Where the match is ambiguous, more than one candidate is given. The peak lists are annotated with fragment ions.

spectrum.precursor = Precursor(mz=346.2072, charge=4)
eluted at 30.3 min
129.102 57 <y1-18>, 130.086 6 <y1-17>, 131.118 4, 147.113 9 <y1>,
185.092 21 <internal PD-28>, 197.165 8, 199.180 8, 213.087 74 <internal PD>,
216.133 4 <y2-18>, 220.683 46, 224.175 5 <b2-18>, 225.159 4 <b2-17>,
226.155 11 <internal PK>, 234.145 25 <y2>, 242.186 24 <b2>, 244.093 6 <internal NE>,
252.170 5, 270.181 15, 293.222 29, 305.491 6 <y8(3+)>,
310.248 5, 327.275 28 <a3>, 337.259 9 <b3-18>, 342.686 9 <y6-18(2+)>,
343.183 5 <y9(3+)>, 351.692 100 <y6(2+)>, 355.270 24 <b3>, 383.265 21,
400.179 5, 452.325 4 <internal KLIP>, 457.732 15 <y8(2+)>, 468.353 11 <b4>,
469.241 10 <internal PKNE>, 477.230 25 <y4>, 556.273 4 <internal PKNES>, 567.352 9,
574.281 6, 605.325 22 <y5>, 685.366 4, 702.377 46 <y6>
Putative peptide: LKLIPDPKNESK [confident]
Mods: none | Chemical formula: C62H108N16O19 | Error: +1.5 ppm | Share of listed intensity explained: 77% | Bonds covered: 8 of 11 | Protein match: Protein kinase C alpha type (PRKCA, P17252) | Location: 198-209 | Protein's organism: Homo sapiens

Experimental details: The material is from Homo sapiens. The peptides come from proteins digested with trypsin. Fragmentation type: HCD.